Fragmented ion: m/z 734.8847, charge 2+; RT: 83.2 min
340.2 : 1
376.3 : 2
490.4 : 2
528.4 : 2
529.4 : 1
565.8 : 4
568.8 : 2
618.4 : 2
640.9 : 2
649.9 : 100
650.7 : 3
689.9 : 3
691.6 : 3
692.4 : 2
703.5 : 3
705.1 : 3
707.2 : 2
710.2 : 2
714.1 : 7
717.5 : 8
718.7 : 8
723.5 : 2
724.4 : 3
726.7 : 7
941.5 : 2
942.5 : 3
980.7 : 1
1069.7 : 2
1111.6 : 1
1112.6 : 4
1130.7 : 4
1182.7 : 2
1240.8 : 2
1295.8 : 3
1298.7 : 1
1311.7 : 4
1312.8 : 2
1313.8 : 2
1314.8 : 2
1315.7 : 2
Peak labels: b3 528.4, b4 691.6, b4 isotope 692.4
Potential peptides:
1. [+229.1629]-QGIYC[+57.0215]C[+57.0215]GLLR: highly likely
Modified residues: a TMT 6/10/11-plex tag on the N-terminus, carbamidomethylation on C5 and carbamidomethylation on C6; Elemental formula: C60[13C]4H106N17[15N]O17S2; Matched intensity: 3%; Source protein: PiggyBac transposable element-derived protein 5 (PGBD5, Q8N414); Location: 358-367; Taxon: Homo sapiens

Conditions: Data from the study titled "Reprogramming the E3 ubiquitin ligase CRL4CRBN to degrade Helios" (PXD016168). Organism: Homo sapiens. Proteolysis was carried out with trypsin. Mass spectrometer Orbitrap Fusion Lumos, fragmentation CID. Expect fragment mass errors of up to 0.5 m/z.